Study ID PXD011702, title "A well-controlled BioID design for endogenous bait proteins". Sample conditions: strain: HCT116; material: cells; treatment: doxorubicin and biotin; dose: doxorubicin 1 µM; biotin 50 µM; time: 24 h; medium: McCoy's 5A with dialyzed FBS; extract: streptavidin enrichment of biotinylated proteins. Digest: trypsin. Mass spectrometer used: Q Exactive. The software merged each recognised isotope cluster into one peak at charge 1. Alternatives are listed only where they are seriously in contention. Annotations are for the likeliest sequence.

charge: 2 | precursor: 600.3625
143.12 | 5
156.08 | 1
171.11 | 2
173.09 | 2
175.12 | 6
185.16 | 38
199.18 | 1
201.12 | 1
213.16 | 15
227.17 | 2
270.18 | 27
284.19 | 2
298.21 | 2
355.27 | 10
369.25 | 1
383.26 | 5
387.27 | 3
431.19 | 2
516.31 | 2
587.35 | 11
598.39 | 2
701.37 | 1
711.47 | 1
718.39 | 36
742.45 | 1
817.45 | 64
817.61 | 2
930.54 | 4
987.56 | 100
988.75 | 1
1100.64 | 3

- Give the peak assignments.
  175.12 = y1 +R, 387.27 = y3 +VL, 516.31 = y4 +E, 587.35 = y5 +A, 718.39 = y6 +M, 817.45 = y7 +V, 930.54 = y8 +I, 987.56 = y9 +G, 1100.64 = y10 +I, 213.16 = b2 +VI, 270.18 = b3 +G, 383.26 = b4 +I, 185.16 = a2, 355.27 = a4, 143.12 = int. IG-CO, 171.11 = int. IG, 284.19 = int. IGI, 431.19 = int. VMAE

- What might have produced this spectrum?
  VIGIVMAEVLR, almost certain

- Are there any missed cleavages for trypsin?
  The peptide contains none.

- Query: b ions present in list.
  b2, b3 and b4.

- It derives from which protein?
  Bifunctional ligase/repressor BirA (birA, P06709, Escherichia coli), residues 152 to 162.